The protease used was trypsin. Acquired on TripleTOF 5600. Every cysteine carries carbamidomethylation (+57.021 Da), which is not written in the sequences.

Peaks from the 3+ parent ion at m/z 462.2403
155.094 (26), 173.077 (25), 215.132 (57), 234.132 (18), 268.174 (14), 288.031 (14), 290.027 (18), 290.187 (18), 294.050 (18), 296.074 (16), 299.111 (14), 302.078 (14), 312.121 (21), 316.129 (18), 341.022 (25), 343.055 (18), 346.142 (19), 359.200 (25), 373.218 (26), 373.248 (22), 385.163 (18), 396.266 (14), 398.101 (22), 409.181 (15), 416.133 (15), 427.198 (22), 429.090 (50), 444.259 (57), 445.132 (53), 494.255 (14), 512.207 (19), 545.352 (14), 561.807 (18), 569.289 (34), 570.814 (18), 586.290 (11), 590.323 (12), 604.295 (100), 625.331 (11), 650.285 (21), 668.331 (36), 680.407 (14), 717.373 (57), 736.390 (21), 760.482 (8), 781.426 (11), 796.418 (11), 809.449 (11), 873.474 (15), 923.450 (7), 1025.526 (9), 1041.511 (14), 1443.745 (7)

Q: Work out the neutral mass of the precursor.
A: 1383.699 Da, which is the difference m/z − 1.00728 multiplied by 3.

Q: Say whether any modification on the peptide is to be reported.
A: None to report.

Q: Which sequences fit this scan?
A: DEGPIGVICAPTR
Certainty: very high, 99%

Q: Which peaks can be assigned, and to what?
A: 373.218 y3; 444.259 y4; 561.807 y11-H2O(2+); 570.814 y11(2+); 604.295 y5; 668.331 b7; 717.373 y6; 873.474 y8

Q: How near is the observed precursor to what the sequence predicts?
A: Compared with the calculated m/z (462.2345), the error amounts to +12.6 ppm.

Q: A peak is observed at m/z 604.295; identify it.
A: m/z 604.295, ion y5, the last 5 residues (CAPTR), charge 1+.